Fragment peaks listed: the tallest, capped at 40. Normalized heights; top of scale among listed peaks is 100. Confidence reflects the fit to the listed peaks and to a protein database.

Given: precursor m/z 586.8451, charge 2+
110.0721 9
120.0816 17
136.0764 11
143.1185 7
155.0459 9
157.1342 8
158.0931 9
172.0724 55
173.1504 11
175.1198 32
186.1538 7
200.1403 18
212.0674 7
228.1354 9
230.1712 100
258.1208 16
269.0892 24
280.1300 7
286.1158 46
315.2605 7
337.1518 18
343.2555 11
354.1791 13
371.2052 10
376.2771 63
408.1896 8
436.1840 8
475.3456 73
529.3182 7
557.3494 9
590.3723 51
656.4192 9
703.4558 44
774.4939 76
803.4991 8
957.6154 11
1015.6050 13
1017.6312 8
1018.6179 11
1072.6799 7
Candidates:
1. GNNIALDVK[+229.1629] (99%)
Theoretical neutral mass: 1171.6764 Da | Mass error: -0.6 ppm | Backbone bonds with an ion: 7 of 8 | Protein match: Co-chaperonin GroES (groES, Q0KDR8) | Protein's organism: Cupriavidus necator | Measured neutral mass: 1171.676 Da | Stretches of unproven order: G1-N2
Fragment ions: b2-NH3 155.0459; b2 172.0724; internal-NI-CO 200.1403; internal-NI 228.1354; cleaved tag 230.1712; a3 258.1208; b3-NH3 269.0892; b3 286.1158; y1 376.2771; y2 475.3456; y3 590.3723; y4 703.4558; y5 774.4939

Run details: Organism(s): Cupriavidus necator H16. Conditions of this sample: strain: H16; material: cells. The protease here was trypsin. Acquisition instrument: Q Exactive. The peak lists were processed by MaxQuant, which moves fragments of known charge to their 1+ m/z.